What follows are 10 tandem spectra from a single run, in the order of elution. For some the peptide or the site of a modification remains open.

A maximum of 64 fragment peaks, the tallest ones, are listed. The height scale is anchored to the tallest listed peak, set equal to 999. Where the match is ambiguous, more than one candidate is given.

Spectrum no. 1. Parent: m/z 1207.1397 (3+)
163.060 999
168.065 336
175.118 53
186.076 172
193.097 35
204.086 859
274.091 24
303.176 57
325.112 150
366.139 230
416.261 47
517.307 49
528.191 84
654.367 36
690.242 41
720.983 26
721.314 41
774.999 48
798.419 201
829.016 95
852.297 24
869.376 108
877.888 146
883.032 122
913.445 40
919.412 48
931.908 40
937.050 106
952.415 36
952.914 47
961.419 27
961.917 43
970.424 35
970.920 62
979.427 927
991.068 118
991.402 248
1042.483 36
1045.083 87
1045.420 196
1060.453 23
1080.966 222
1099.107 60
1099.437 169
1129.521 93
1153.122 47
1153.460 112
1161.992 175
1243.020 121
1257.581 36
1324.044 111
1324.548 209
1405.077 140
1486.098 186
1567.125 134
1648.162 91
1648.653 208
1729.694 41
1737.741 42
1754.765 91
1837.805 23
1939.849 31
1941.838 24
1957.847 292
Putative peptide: GYYN[Glycan:HexNAc2Hex9]QSEDGSHTLQR, probability 90%
Calculated mass: 3618.3998 Da | Explained intensity: 57% | Bonds covered: 10 of 14
Matched peaks: HexNAc-2H2O at 168.065, y1 at 175.118, HexNAc-H2O at 186.076, a2 at 193.097, HexNAc at 204.086, y2 at 303.176, HexHexNAc at 366.139, y3 at 416.261, y4 at 517.307, Hex2HexNAc at 528.191, y5 at 654.367, Y2+++ at 720.983, Y2+++ iso1 at 721.314, Y3+++ at 774.999, y7 at 798.419, Y4+++ at 829.016, Y0++ at 877.888, Y5+++ at 883.032, y8 at 913.445, Y1++ at 979.427, y9 at 1042.483, Y2++ at 1080.966, y10 at 1129.521, Y3++ at 1161.992, Y4++ at 1243.020, y11 at 1257.581, Y5++ at 1324.044, Y5++ iso1 at 1324.548, Y0 at 1754.765, Y1 at 1957.847

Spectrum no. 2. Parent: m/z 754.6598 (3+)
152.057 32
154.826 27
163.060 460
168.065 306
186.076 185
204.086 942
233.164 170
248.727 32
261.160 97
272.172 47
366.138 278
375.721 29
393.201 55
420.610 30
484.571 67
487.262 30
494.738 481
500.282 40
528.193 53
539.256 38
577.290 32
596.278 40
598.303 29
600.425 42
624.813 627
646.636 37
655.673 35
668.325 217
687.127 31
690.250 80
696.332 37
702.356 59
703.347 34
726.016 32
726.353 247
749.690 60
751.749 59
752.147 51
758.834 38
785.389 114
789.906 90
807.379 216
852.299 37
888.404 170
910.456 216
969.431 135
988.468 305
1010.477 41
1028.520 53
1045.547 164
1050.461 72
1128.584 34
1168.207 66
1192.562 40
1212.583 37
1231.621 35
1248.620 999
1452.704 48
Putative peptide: FLPSN[Glycan:HexNAc2Hex5]GSAPR, probability 90%
Calculated mass: 2260.9581 Da | Explained intensity: 62% | Bonds covered: 4 of 9
Matched peaks: HexNAc-2H2O at 168.065, HexNAc-H2O at 186.076, HexNAc at 204.086, a2 at 233.164, b2 at 261.160, y2 at 272.172, HexHexNAc at 366.138, y8++ at 393.201, Y2+++ at 484.571, y5 at 487.262, Hex2HexNAc at 528.193, b6-H2O at 598.303, Y1++ at 624.813, b7 at 703.347, Y2++ at 726.353, y8 at 785.389, Y3++ at 807.379, Y4++ at 888.404, Y5++ at 969.431, Y0 at 1045.547, Y1 at 1248.620

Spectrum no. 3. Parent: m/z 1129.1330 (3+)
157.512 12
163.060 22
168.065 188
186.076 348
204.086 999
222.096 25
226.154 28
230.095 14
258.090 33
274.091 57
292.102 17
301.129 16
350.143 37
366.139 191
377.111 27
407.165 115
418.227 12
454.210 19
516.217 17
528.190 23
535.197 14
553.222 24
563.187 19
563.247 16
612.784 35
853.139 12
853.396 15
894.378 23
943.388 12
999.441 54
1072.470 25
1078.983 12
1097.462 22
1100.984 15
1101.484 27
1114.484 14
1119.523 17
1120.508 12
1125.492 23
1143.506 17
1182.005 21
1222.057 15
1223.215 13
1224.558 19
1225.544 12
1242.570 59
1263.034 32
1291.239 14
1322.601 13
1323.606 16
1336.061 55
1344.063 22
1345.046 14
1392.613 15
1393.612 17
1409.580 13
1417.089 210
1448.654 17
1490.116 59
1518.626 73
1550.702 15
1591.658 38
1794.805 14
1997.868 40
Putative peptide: TC[Carbamidomethyl]DWLPKPNMSASC[Carbamidomethyl]K plus an N-glycan near 1591 Da; its composition is open, probability 90%
Matched peaks: HexNAc-2H2O at 168.065, HexNAc-H2O at 186.076, HexNAc at 204.086, internal PK at 226.154, HexHexNAc at 366.139, b3 at 377.111, Hex2HexNAc at 528.190, a4 at 535.197, b4 at 563.187, y8 at 894.378, Y1++ at 999.441, Y1+Fuc++ at 1072.470, Y2++ at 1100.984, Y2++ iso1 at 1101.484, y10 at 1119.523, Y3++ at 1182.005, b10-H2O at 1225.544, Y4++ at 1263.034, Y5++ at 1344.063, Y0 at 1794.805, Y1 at 1997.868

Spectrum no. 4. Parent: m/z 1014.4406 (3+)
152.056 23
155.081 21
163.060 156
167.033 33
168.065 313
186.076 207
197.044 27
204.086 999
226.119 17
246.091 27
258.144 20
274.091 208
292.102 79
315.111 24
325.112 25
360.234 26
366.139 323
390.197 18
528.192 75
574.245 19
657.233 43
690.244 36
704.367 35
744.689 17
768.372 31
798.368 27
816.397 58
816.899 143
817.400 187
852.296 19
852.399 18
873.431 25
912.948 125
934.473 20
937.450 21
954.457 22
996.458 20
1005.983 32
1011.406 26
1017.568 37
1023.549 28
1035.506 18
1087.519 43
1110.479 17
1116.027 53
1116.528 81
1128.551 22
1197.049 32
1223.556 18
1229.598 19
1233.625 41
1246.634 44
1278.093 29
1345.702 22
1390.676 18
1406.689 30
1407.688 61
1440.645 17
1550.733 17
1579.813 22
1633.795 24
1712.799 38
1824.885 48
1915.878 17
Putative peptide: NMSFVNDLTVTQDGRK plus an N-glycan near 1216 Da; its composition is open, probability 90%
Matched peaks: HexNAc-2H2O at 168.065, HexNAc-H2O at 186.076, HexNAc at 204.086, b2 at 246.091, b3-H2O at 315.111, y3 at 360.234, HexHexNAc at 366.139, Hex2HexNAc at 528.192, y6 at 704.367, Y3+++ at 798.368, Y4+++ at 852.399, Y0++ at 912.948, y9 at 1017.568, Y2++ at 1116.027, Y2++ iso1 at 1116.528, Y3++ at 1197.049, y11-NH3 at 1229.598, y11 at 1246.634, Y4++ at 1278.093, y12 at 1345.702, y14 at 1579.813, Y0 at 1824.885

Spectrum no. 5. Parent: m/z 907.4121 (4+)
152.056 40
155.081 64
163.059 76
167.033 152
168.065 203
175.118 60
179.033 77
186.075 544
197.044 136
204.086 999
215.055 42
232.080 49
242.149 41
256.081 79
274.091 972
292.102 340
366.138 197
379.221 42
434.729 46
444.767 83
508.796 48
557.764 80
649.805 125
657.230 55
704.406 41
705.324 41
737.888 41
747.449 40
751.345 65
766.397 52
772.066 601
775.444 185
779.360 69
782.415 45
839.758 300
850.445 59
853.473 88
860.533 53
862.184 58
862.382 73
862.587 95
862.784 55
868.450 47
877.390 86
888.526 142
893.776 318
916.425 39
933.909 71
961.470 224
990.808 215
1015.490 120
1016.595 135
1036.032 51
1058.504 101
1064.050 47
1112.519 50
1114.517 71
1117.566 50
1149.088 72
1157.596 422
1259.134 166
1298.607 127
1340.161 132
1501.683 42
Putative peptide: RTFVLSALQPSPTHSSSNTQR with O-linked sugar of composition HexNAc2Hex2NeuAc2 (+1312.455 Da) (unlocalised), probability 90%
Matched peaks: HexNAc-2H2O at 168.065, y1 at 175.118, HexNAc-H2O at 186.075, HexNAc at 204.086, internal LQ at 242.149, NeuAc-H2O at 274.091, NeuAc at 292.102, HexHexNAc at 366.138, b7-H2O++ at 379.221, b8++ at 444.767, b9++ at 508.796, y10++ at 557.764, y12++ at 649.805, HexHexNAcNeuAc at 657.230, b6 at 704.406, y13-NH3++ at 705.324, a7 at 747.449, Y0+++ at 772.066, b7 at 775.444, y7 at 779.360, Y1+++ at 839.758, a8 at 860.533, b8 at 888.526, y8 at 916.425, y10 at 1114.517, Y0++ at 1157.596, Y1++ at 1259.134, y12 at 1298.607

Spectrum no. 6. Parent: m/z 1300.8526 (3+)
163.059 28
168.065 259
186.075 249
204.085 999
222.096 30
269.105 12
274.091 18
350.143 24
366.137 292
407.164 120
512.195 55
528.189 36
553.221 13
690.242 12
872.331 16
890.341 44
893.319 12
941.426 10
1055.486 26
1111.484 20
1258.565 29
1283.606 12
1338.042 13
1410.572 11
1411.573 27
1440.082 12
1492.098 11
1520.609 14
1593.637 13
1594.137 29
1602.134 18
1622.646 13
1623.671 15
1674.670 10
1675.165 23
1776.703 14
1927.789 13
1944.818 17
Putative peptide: no reliable match

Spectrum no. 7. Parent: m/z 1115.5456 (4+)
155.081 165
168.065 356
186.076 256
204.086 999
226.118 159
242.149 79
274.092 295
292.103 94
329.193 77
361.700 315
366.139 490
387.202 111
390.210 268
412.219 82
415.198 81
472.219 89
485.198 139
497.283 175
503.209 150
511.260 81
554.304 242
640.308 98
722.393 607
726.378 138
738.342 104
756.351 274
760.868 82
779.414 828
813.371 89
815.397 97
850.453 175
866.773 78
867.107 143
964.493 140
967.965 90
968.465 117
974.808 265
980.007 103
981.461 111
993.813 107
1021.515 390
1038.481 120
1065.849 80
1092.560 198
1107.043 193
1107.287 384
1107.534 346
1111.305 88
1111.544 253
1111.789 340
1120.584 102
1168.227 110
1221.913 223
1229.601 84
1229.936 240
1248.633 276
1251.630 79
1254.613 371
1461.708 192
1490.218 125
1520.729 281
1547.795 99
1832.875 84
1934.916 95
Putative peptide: unidentified

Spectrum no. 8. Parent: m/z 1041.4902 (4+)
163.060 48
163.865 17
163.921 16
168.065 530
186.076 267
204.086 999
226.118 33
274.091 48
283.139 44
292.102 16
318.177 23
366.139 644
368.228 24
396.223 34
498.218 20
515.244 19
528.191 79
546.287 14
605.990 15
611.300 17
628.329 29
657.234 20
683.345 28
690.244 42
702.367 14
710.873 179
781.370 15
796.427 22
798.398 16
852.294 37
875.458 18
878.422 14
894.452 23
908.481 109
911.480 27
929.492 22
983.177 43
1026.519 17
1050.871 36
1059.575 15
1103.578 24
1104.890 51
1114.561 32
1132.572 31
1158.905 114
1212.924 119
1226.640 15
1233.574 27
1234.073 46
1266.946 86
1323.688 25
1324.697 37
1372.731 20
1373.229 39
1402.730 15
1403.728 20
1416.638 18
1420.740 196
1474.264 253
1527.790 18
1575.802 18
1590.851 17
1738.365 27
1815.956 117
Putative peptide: none found

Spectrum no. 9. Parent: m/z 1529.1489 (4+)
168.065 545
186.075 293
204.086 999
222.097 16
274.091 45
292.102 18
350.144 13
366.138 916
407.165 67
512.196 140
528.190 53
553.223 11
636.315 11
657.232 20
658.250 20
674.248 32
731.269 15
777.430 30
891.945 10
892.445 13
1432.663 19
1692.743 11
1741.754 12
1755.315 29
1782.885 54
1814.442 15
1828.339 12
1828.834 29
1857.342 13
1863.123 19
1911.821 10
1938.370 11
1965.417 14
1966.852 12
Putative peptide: unidentified

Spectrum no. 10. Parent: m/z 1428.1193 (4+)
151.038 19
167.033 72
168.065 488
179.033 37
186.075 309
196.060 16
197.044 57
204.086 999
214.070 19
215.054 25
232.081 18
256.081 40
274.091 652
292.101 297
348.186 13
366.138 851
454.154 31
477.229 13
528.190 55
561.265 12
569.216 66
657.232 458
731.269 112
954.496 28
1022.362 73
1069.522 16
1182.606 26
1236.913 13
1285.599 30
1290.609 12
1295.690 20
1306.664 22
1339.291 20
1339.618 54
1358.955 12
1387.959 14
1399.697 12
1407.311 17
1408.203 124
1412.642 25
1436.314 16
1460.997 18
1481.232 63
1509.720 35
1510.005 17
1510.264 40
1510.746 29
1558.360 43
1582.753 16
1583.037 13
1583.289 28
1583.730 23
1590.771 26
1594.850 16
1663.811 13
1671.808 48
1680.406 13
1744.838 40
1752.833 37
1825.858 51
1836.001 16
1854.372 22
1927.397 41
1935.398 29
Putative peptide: AFENVTDLQWLILDHNLLENSK plus an N-glycan near 3097 Da; its composition is open, probability 90%
Matched peaks: HexNAc-2H2O at 168.065, HexNAc-H2O at 186.075, HexNAc at 204.086, NeuAc-H2O at 274.091, NeuAc at 292.101, y3 at 348.186, HexHexNAc at 366.138, y4 at 477.229, Hex2HexNAc at 528.190, b5 at 561.265, HexHexNAcNeuAc at 657.232, y8 at 954.496, y9 at 1069.522, y10 at 1182.606, y11 at 1295.690, Y0++ at 1306.664, Y1++ at 1408.203, Y3++ at 1590.771, y13 at 1594.850, Y4++ at 1671.808, Y5++ at 1752.833, y15 at 1836.001

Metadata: The protein sample was treated with trypsin for digestion. Fragmentation: HCD.